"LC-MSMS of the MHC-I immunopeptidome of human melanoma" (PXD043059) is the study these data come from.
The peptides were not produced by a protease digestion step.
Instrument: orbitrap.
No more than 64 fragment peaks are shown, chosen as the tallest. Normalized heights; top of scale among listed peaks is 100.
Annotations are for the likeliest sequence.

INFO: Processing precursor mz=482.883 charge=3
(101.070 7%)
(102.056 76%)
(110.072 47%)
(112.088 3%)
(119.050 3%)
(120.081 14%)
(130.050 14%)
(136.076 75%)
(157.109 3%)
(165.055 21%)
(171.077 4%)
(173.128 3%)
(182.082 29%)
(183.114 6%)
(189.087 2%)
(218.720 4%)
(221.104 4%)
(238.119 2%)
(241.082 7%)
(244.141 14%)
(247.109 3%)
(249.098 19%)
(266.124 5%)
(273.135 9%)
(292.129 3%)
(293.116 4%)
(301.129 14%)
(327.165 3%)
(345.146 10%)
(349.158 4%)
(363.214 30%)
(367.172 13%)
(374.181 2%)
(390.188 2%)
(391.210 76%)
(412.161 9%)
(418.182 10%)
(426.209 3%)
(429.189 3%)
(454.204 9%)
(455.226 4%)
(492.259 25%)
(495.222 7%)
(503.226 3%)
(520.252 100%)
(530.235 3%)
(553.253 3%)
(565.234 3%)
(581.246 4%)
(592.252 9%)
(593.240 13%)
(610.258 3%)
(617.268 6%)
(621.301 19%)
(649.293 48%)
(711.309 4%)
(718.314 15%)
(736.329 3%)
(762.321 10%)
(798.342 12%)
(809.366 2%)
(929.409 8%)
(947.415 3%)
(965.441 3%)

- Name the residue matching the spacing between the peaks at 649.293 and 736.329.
  The residue mass of serine (S) is 87.032, which matches the gap of 87.036.

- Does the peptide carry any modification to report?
  No, none to report.

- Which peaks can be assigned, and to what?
  182.082 y1 +Y, 345.146 y2 +Y, 610.258 y4 +QH, 711.309 y5 +T, 798.342 y6 +S, 244.141 b2 +RS, 391.210 b3 +F, 520.252 b4 +E, 649.293 b5 +E, 736.329 b6 +S, 965.441 b8 +TQ, 592.252 y4-H2O, 593.240 y4-NH3, 374.181 b3-NH3, 503.226 b4-NH3, 718.314 b6-H2O, 947.415 b8-H2O, 363.214 a3, 492.259 a4, 621.301 a5, 171.077 internal ST-H2O, 189.087 internal ST, 266.124 internal QH, 273.135 internal HY-CO, 301.129 internal HY, 367.172 internal TQH, 429.189 internal QHY, 454.204 internal STQH, 530.235 internal TQHY, 101.070 immonium Q, 102.056 immonium E, 110.072 immonium H, 112.088 immonium R-NH3, 120.081 immonium F, 136.076 immonium Y

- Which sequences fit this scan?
  RSFEESTQHYY
Confidence in the match: very strong

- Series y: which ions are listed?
  y1, y2, y4, y5 and y6.